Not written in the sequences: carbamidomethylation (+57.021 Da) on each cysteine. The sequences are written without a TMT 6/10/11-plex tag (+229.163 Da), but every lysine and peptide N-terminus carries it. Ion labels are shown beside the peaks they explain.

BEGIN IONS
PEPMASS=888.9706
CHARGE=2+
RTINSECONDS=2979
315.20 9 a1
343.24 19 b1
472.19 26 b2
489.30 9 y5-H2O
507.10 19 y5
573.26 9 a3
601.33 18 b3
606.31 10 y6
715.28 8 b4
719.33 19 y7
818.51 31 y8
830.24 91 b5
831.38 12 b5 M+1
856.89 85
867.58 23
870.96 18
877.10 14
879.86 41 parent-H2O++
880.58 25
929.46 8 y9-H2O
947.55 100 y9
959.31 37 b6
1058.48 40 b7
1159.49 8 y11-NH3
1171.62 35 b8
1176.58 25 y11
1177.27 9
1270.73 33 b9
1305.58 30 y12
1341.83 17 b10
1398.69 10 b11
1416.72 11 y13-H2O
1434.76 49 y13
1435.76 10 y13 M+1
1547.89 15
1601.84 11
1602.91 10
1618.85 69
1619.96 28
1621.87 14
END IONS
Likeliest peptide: IEENDEVLVAGFGR - very strong, 99%
Mods: only the fixed ones
Calculated monoisotopic mass: 1775.9257 Da
Cleavages seen: 11 of 13
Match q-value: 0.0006
Protein's organism: Mus musculus
Observed mass: 1775.927 Da
Peptide ends: one end was not made by the enzyme
Residues the ladder does not order: F12-R14

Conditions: The analysed material came from Mus musculus. The sample: material: liver; strain: Collaborative Cross inbred strains (mixed); mixed: 10 Collaborative Cross mice of both sexes plus pooled reference channel. Protein digestion was performed with trypsin. Spectra were acquired by CID fragmentation; the instrument was Orbitrap Fusion Lumos. Expect fragment mass errors of up to 0.5 m/z.